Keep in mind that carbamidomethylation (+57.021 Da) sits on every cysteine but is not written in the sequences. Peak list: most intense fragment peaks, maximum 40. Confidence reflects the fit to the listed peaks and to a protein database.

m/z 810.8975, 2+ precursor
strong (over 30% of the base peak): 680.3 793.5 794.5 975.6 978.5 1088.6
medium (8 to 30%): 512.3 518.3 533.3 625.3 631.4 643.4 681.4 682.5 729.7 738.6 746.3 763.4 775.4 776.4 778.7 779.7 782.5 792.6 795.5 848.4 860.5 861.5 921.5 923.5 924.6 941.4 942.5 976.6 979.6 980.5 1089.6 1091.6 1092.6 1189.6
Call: ELSEALGQIFDS[+27.9949]QR
Assignment confidence: 85%
Competing matches: none found
Chemical formula: C69H109N19O26
Theoretical neutral mass: 1619.7791 Da
Mass error: +0.8 ppm
Intensity explained: 51%
Cleavages seen: 6 of 13
Precursor neutral mass: 1619.780 Da
Residues whose order the peaks leave open: E1-A5, D11-R14
Peaks accounted for: y4 (533.3), y5 (680.3), y6 (793.5), y7 (921.5), y8 (978.5), y9 (1091.6), b6 (643.4), b9 (941.4), b10 (1088.6), y6-H2O (775.4), b5-H2O (512.3), b6-H2O (625.3), b9-H2O (923.5), y5 13C (681.4), b9-H2O 13C (924.6), b9 13C (942.5), y8 13C (979.6), b10 13C (1089.6), y9 13C (1092.6)

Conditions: Sample origin: Homo sapiens. Recorded for this sample: material: carotid atherosclerotic plaque tissue; clinical group: carotid atherosclerosis; method: SDS-PAGE in-gel tryptic digest, label-free LC-MS/MS; fraction: gel band 8. Cleaved with trypsin. The method of fragmentation was CID. Expect fragment mass errors of up to 0.5 m/z.